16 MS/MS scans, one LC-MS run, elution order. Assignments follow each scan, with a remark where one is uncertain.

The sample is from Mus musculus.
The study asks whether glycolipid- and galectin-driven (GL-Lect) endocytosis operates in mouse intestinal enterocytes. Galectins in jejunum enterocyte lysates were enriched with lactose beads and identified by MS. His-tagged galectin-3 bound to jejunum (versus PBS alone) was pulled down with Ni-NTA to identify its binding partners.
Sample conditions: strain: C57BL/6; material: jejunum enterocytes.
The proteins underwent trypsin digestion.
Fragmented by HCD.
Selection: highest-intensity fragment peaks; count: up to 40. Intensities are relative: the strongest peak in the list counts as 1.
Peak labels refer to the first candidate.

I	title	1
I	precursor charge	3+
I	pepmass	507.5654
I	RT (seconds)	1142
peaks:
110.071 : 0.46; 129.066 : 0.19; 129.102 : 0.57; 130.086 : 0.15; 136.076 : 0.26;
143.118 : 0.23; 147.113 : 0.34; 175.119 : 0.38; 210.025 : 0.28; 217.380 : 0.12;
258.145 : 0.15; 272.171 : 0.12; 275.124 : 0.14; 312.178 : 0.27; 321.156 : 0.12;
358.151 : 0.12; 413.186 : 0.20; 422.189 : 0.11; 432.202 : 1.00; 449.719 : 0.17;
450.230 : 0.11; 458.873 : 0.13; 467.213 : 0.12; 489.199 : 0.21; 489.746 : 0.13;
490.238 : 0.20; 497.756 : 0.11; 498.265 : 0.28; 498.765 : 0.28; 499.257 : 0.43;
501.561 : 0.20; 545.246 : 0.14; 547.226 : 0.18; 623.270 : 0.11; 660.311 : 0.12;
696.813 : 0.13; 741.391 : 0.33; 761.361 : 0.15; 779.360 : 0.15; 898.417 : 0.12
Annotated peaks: {"y3": 432.202, "H immonium": 110.071, "y1": 175.119, "Y immonium": 136.076, "parent-H2O³⁺": 501.561, "b2": 129.066, "y4": 547.226, "y7²⁺": 449.719, "y6": 761.361, "internal HH": 275.124, "b10²⁺": 545.246, "y11²⁺": 696.813, "y5": 660.311, "y7": 898.417, "internal GYH": 358.151, "b8-H2O²⁺": 422.189, "b6": 623.270}
Top candidate: GAGYHHHTLDPC[Carbamidomethyl]R (confidence 0.99)
Intensity explained: 44%

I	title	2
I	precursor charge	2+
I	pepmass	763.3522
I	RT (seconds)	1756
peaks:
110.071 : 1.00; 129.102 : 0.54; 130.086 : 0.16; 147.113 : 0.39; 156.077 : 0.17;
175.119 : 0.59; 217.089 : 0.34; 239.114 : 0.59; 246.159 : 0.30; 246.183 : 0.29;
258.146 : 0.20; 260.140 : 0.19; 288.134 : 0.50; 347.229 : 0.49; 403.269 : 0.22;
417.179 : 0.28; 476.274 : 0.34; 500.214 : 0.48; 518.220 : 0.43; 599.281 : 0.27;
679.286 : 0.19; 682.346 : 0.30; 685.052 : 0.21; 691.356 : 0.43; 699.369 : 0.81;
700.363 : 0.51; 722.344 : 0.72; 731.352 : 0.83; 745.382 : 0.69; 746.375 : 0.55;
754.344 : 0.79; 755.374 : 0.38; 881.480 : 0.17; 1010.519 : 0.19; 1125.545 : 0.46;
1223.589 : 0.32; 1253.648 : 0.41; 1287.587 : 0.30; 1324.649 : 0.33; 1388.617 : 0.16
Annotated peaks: {"H immonium": 110.071, "parent-CH4SO²⁺": 731.352, "parent-H2O²⁺": 754.344, "b2": 239.114, "y1": 175.119, "y11-CH4SO": 1223.589, "y11": 1287.587, "y12": 1388.617}
Top candidate: HTDTEM[Oxidation]TGYVVTR (confidence 0.90)
Intensity explained: 28%

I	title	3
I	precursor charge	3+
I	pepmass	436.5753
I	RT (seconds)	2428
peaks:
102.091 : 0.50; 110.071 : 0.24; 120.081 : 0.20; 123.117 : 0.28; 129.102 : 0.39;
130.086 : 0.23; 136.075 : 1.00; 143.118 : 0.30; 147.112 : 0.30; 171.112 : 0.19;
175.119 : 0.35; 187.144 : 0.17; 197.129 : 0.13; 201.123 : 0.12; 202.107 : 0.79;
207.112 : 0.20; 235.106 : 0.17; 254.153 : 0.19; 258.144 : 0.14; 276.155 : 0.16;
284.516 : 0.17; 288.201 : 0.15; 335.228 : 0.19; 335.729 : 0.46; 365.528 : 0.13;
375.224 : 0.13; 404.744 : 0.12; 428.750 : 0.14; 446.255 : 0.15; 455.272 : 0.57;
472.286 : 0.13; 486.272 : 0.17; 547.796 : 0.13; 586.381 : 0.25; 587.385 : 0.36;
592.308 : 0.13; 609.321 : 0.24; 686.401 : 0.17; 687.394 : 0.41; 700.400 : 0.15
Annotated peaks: {"Y immonium": 136.075, "b4": 455.272, "y1-H2O": 129.102, "y1": 147.112, "y5": 609.321, "y1-NH3": 130.086, "F immonium": 120.081, "y2": 276.155, "y4": 446.255, "y2-H2O": 258.144, "y3": 375.224}
Top candidate: LRGQPFYAVEK (confidence 0.99)
Intensity explained: 34%

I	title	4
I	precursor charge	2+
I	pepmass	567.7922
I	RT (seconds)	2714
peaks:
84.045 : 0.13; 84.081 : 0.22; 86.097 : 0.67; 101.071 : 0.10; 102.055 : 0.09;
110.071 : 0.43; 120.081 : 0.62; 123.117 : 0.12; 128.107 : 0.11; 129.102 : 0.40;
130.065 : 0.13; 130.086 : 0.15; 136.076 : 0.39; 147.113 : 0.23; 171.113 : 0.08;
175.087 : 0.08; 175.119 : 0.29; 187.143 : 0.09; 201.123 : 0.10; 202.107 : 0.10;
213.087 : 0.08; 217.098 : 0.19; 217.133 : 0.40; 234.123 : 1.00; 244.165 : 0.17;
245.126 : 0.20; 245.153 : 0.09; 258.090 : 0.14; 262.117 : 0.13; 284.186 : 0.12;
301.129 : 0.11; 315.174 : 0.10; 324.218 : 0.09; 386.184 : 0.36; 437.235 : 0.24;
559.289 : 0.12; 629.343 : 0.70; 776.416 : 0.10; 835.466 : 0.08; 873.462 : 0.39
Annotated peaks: {"a2": 234.123, "y5": 629.343, "F immonium": 120.081, "y1-H2O": 129.102, "internal FP-CO": 217.133, "y7": 873.462, "internal PC[Carbamidomethyl]K": 386.184, "y7²⁺": 437.235, "y1": 147.113, "K-NH3 immonium": 84.081, "internal FP": 245.126, "y2": 244.165, "y1-NH3": 130.086, "internal PC[Carbamidomethyl]": 258.090, "b2": 262.117, "y6": 776.416, "y5²⁺": 315.174}
Top candidate: NFPFPC[Carbamidomethyl]KPK (confidence 0.99)
Intensity explained: 59%

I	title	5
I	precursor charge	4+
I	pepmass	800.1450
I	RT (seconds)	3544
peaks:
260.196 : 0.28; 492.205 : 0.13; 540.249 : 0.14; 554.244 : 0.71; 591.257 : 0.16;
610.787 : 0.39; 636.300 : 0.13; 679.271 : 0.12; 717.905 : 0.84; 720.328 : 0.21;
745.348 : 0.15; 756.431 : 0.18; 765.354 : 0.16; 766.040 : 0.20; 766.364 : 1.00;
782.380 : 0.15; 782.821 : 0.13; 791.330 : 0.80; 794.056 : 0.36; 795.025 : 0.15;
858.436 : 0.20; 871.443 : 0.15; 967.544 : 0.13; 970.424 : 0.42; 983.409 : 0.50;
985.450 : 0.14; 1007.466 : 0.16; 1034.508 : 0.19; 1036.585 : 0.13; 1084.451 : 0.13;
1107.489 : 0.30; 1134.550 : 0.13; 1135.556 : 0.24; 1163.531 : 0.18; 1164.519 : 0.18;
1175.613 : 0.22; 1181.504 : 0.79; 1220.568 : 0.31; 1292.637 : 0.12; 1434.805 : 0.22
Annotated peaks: {"y13²⁺": 717.905, "y2": 260.196, "y13": 1434.805, "y9": 1036.585}
Top candidate: EGSEFTC[Carbamidomethyl]PDKNPSNSIPTTVHSLRPADIK (confidence 0.60)

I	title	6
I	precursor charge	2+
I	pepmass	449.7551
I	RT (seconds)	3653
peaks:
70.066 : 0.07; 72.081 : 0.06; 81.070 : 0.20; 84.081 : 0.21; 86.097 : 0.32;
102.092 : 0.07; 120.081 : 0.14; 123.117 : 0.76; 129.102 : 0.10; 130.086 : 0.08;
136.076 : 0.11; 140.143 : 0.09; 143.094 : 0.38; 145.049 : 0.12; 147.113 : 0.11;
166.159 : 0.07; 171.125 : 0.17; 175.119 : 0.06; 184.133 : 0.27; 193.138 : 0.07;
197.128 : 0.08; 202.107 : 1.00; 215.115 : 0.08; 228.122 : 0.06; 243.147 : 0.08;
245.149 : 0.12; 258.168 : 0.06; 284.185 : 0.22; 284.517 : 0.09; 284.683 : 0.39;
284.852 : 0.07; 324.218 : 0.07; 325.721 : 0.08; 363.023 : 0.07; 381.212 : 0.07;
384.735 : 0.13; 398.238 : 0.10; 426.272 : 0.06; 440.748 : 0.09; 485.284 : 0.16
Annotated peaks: {"L/I immonium": 86.097, "K-NH3 immonium": 84.081, "F immonium": 120.081, "Y immonium": 136.076, "y1": 147.113, "y1-H2O": 129.102, "parent-H2O²⁺": 440.748, "y1-NH3": 130.086, "y3": 381.212}
Top candidate: QLLYSFK (confidence 0.90)
Intensity explained: 19%

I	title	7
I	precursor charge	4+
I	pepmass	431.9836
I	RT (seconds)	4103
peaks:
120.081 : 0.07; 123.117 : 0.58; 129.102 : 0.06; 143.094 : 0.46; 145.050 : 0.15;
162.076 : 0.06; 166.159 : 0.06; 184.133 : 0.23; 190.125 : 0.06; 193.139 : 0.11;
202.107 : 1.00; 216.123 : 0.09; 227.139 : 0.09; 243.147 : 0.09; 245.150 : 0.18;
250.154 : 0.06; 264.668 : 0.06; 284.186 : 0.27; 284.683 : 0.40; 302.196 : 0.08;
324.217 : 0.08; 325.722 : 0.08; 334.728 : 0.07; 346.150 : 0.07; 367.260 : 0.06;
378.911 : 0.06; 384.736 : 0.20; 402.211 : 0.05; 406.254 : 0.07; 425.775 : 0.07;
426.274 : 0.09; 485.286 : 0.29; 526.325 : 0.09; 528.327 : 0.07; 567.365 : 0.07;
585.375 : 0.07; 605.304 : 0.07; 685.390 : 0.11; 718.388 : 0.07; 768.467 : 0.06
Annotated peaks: {"y3²⁺": 216.123, "b5": 605.304, "F immonium": 120.081, "y6": 718.388, "y1-H2O": 129.102}
Top candidate: QHLEPFVGVLSSHFK (confidence 0.60)

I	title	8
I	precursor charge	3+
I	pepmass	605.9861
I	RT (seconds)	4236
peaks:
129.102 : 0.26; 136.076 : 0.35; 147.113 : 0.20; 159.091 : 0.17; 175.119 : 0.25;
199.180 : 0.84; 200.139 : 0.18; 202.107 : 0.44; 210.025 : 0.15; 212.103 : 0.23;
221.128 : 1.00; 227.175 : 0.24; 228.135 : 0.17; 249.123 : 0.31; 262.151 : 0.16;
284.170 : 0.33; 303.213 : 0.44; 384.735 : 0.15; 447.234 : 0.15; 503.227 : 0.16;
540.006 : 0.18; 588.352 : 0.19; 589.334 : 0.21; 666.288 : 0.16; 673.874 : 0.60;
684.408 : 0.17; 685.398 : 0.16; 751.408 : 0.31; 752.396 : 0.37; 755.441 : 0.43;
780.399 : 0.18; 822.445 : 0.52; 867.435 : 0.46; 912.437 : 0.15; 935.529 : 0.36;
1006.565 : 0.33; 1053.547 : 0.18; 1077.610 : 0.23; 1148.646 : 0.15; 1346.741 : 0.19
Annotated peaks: {"y7": 755.441, "Y immonium": 136.076, "y2": 284.170, "y1-H2O": 129.102, "y1": 147.113, "y6": 684.408, "b5": 666.288, "b4": 503.227}
Top candidate: TC[Carbamidomethyl]QLYPNAIASTLVHK (confidence 0.90)
Intensity explained: 18%

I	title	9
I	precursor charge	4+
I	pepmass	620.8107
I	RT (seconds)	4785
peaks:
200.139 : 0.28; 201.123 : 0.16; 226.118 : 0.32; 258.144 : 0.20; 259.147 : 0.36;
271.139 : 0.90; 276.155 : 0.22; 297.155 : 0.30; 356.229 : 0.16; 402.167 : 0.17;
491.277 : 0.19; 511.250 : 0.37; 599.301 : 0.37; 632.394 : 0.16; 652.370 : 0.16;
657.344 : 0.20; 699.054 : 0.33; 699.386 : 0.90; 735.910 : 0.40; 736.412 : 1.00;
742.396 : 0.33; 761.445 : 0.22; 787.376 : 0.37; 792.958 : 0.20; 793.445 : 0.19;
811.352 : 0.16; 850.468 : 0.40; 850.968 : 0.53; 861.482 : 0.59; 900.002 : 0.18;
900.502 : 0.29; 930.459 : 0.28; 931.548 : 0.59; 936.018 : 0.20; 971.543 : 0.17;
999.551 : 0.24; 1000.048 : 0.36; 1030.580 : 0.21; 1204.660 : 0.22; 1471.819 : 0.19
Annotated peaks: {"y7": 861.482, "y10-NH3²⁺": 599.301, "y13²⁺": 742.396, "y11²⁺": 657.344, "b8": 811.352}
Top candidate: AHALSDESWGLVESHPYLALER (confidence 0.60)

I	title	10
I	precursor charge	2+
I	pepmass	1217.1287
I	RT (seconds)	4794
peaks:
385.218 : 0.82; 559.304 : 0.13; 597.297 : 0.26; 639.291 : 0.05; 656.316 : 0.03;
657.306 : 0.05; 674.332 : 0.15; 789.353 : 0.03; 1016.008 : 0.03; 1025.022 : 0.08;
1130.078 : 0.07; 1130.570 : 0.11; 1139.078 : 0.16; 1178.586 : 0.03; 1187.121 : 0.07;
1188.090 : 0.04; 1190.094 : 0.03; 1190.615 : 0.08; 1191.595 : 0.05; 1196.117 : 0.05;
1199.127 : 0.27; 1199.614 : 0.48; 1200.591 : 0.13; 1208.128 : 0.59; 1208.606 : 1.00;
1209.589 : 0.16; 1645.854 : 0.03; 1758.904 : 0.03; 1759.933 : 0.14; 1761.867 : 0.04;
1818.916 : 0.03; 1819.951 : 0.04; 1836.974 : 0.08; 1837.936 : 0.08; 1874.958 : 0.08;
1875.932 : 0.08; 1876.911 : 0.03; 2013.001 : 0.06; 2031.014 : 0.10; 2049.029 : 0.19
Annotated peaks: {"parent-NH3²⁺": 1208.606, "b3": 385.218, "parent-H2O²⁺": 1208.128, "b5": 597.297, "y18": 2049.029, "y20²⁺": 1139.078, "y5": 674.332, "b16": 1759.933, "y4": 559.304, "y9": 1130.570, "b18": 2031.014, "y16": 1836.974, "b17": 1874.958, "y18²⁺": 1025.022, "b20²⁺": 1130.078, "b18-H2O": 2013.001, "y5-NH3": 657.306, "y16-NH3": 1819.951, "y16-H2O": 1818.916, "y5-H2O": 656.316, "y6": 789.353, "y18-H2O²⁺": 1016.008}
Top candidate: RLDPDAIPSPIQVIEDDRNNR (confidence 0.45); alternatively RIDPDAIPSPIQVIEDDRNNR (confidence 0.45)
I/L variants: identical fragment masses.

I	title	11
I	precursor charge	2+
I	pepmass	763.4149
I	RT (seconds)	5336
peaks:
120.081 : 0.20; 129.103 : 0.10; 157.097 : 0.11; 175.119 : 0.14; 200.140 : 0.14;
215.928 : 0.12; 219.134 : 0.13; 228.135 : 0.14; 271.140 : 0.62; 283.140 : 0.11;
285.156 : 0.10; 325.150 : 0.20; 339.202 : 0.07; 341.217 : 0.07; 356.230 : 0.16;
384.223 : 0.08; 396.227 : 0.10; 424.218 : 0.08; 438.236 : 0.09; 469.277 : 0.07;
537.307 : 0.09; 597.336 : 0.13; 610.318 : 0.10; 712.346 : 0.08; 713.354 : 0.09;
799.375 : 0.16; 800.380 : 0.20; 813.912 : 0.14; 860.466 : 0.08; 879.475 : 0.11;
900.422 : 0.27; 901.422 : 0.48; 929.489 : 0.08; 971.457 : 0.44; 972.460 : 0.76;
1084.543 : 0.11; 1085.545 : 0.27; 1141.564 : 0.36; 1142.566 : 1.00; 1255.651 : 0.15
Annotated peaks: {"a2": 200.140, "b2": 228.135, "y2": 219.134, "b5": 597.336, "b8": 879.475, "y9": 929.489, "b4": 469.277, "b3": 341.217}
Top candidate: QVLQQPGQLVDTSL (confidence 0.90)
Intensity explained: 11%

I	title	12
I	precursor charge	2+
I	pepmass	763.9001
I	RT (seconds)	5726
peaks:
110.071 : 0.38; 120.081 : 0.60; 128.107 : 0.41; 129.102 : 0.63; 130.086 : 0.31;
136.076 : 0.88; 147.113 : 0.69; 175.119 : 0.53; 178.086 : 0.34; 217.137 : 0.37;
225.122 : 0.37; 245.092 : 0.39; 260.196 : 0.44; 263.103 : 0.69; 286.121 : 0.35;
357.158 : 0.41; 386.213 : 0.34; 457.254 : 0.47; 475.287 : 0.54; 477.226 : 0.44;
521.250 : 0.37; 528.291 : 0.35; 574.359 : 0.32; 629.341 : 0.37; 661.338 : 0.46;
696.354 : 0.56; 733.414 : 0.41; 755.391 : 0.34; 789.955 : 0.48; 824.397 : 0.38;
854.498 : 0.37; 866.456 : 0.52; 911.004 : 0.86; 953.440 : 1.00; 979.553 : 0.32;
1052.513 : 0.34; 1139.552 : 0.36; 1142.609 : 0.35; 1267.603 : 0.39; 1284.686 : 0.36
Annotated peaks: {"Y immonium": 136.076, "y1": 147.113, "y1-H2O": 129.102, "y4": 475.287, "y2": 260.196, "b10": 1267.603, "b6": 824.397, "parent-NH3²⁺": 755.391, "b8": 1052.513, "y1-NH3": 130.086}
Top candidate: QEKM[Oxidation]YKDLSQLK (confidence 0.90)
Intensity explained: 27%

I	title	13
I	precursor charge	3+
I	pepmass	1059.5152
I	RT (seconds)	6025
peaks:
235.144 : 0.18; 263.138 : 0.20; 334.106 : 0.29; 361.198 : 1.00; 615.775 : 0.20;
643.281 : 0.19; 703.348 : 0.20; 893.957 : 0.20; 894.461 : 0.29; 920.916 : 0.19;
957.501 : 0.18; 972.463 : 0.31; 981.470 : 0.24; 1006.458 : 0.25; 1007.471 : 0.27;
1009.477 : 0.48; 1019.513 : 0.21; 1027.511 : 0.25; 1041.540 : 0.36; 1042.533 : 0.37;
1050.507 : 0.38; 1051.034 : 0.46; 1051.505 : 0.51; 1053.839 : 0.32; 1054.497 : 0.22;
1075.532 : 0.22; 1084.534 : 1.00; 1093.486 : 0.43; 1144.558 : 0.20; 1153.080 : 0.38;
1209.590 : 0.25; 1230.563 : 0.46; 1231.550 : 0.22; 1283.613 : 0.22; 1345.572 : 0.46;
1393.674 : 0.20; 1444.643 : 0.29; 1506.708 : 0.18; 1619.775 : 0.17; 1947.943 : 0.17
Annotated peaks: {"y2": 361.198, "y19²⁺": 1084.534, "b8": 1009.477, "y10": 1230.563, "y11": 1345.572, "y9": 1093.486, "y20²⁺": 1153.080, "b18²⁺": 1042.533, "parent-NH3³⁺": 1053.839, "y12": 1444.643, "y21²⁺": 1209.590, "y18-NH3²⁺": 1027.511, "y8": 1006.458, "y19-H2O²⁺": 1075.532, "y5": 703.348, "y20-NH3²⁺": 1144.558, "y10²⁺": 615.775, "b2": 263.138, "b13": 1506.708, "a2": 235.144}
Top candidate: YVEGYFLHPTGLEILVDHSSTDVQDWR (confidence 0.90)
Intensity explained: 58%

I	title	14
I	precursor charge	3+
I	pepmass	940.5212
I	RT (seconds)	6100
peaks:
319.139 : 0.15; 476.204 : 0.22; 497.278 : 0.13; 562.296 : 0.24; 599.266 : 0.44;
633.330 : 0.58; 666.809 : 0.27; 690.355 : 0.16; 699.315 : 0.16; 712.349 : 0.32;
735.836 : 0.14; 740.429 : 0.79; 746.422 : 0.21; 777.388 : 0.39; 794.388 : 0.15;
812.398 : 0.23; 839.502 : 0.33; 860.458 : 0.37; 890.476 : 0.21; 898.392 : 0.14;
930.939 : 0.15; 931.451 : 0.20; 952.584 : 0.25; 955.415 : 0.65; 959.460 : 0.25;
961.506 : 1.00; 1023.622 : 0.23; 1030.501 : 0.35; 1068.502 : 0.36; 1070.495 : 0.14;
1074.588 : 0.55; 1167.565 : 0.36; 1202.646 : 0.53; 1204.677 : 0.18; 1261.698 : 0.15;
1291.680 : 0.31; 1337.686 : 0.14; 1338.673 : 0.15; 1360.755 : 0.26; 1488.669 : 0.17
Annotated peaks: {"y7": 740.429, "y8": 839.502, "b13": 1360.755, "y9": 952.584, "y10": 1023.622, "b16-NH3²⁺": 890.476, "b11": 1204.677, "b12": 1261.698}
Top candidate: VLQAIDSIHQVGVYC[Carbamidomethyl]LALVPANTLPK (confidence 0.90)
Intensity explained: 20%

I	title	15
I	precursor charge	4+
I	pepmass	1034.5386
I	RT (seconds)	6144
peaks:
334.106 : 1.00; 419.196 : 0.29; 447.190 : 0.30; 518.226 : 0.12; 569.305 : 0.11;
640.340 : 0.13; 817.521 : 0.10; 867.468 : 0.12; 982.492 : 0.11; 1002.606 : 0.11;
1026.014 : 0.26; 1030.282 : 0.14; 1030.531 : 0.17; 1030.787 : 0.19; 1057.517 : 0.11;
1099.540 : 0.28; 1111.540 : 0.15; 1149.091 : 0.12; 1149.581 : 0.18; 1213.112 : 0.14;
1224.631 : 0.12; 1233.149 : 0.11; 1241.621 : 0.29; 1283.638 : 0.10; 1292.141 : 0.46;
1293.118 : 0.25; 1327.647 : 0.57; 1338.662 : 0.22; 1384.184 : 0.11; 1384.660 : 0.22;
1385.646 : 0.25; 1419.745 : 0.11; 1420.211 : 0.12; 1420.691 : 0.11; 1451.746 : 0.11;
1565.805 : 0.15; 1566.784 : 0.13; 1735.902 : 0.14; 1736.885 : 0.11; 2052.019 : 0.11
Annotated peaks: {"parent-NH3⁴⁺+2i": 1030.787, "parent-NH3⁴⁺+i": 1030.531, "b21²⁺": 1213.112, "parent-NH3⁴⁺": 1030.282, "y9": 1002.606, "b18²⁺": 1057.517, "y7": 817.521}
Top candidate: HRPDLC[Carbamidomethyl]VIWVDAHADINTPLTTVSGNIHGQPLSFLIK (confidence 0.60)

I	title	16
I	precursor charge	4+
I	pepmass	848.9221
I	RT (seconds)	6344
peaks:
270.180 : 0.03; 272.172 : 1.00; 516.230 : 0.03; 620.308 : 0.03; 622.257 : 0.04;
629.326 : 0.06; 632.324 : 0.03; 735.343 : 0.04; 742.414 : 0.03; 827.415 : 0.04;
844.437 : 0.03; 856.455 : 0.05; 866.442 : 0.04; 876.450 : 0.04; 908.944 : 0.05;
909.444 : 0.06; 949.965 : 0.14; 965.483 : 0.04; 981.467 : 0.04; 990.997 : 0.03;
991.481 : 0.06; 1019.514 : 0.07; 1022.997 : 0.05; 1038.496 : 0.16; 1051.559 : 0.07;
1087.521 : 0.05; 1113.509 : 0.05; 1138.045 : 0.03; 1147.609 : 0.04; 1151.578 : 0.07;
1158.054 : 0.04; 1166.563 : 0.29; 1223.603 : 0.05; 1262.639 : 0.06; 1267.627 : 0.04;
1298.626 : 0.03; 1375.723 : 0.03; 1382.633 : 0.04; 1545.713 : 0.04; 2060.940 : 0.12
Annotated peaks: {"y9-H2O": 1038.496, "y18²⁺": 949.965, "b12-NH3": 1087.521, "y10": 1113.509, "y5": 632.324, "y19-NH3²⁺": 990.997, "parent-H2O⁴⁺": 844.437}
Top candidate: NSSSIIAFAVGGQYVPGNGFSLIGAHTDSPC[Carbamidomethyl]LR (confidence 0.60)